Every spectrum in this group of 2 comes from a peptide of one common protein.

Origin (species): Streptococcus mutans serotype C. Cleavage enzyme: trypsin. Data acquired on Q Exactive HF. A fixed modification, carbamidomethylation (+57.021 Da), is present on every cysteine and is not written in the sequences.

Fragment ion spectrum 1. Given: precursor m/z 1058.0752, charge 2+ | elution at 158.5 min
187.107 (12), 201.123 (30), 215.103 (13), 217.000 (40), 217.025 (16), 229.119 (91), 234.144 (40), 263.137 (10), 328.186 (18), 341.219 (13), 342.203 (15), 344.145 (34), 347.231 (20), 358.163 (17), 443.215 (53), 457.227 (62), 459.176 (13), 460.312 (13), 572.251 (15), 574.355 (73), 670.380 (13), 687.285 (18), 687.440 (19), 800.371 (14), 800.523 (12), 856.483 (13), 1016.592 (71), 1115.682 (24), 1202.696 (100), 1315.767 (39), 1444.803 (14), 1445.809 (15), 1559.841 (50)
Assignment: LDIDVDELSVSELINLISK
ID confidence: 99%
Identified fragments:
| m/z | ion |
|---|---|
| 187.107 | internal SV |
| 201.123 | a2 |
| 215.103 | internal DV |
| 229.119 | b2 |
| 234.144 | y2 |
| 328.186 | internal IDV |
| 341.219 | internal LIN |
| 342.203 | b3 |
| 344.145 | internal DID |
| 347.231 | y3 |
| 358.163 | internal DEL |
| 443.215 | internal DIDV |
| 457.227 | b4 |
| 460.312 | y4 |
| 574.355 | y5 |
| 687.440 | y6 |
| 800.371 | b7 |
| 800.523 | y7 |
| 1016.592 | y9 |
| 1115.682 | y10 |
| 1202.696 | y11 |
| 1315.767 | y12 |
| 1444.803 | y13 |
| 1445.809 | y13 iso1 |
| 1559.841 | y14 |

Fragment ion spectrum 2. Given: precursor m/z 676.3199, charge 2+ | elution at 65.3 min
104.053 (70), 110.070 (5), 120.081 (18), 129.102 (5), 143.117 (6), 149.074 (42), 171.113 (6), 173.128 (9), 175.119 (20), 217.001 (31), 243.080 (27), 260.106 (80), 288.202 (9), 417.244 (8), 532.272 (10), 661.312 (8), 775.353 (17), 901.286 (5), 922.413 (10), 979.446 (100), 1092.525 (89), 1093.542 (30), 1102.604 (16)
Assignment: MQIGFNEDEIR
ID confidence: 99%
Identified fragments:
| m/z | ion |
|---|---|
| 104.053 | Imm-M |
| 120.081 | Imm-F |
| 143.117 | internal IG-28 |
| 171.113 | internal IG |
| 175.119 | y1 |
| 243.080 | b2-17 |
| 260.106 | b2 |
| 288.202 | y2 |
| 417.244 | y3 |
| 532.272 | y4 |
| 661.312 | y5 |
| 775.353 | y6 |
| 922.413 | y7 |
| 979.446 | y8 |
| 1092.525 | y9 |

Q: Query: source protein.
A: Global transcriptional regulator Spx (spx, Q8DU17).

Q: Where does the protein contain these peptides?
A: LDIDVDELSVSELINLISK (67-85), MQIGFNEDEIR (101-111).

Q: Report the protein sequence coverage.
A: The peptides include 30 of the 137 residues of the protein (22%).